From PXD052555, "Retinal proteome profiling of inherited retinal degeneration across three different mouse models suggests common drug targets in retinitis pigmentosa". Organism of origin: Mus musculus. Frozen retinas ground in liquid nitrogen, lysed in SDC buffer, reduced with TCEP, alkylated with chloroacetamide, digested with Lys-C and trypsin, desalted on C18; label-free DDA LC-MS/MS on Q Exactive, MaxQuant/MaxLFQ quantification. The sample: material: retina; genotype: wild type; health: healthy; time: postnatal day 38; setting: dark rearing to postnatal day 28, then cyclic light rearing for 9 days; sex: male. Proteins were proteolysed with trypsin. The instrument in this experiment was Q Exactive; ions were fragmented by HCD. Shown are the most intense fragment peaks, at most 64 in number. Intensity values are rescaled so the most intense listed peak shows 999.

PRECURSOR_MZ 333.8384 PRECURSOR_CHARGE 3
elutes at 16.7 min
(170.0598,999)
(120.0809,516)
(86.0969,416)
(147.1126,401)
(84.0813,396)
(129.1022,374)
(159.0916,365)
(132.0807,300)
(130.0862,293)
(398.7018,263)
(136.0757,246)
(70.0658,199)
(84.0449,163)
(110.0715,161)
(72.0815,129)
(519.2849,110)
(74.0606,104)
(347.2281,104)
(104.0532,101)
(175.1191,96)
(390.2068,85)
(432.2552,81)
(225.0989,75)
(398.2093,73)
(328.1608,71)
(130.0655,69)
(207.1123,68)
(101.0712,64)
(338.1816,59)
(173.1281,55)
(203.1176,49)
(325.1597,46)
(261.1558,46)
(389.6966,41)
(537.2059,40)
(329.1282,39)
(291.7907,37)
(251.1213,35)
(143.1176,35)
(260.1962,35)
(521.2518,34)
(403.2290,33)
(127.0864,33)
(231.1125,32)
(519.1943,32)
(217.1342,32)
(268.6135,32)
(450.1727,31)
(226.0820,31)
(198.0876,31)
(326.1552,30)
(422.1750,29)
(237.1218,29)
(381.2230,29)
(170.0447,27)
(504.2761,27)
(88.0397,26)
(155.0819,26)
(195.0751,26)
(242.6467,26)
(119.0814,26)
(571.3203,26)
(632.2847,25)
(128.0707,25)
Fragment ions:
y1	147.1126
y1++	74.0606
y2	260.1962
y3	347.2281
y4++	242.6467
y5	571.3203
y1-H2O	129.1022
y1-NH3	130.0862
y7-H2O++	398.2093
y7-NH3++	398.7018
precursor-NH3+++	328.1608
int. HSI	338.1816
imm. Q-NH3	84.0449
imm. K-NH3	84.0813
imm. L/I	86.0969
imm. Q	101.0712
imm. H	110.0715
imm. W	159.0916
Top hit: WQNSHSIK (prob. 0.99)
Elemental formula: C44H66N14O13 | Calculated monoisotopic mass: 998.4934 Da | Error: -0.0 ppm | Intensity explained: 45% | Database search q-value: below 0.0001 | Stretches of unproven order: W1-N3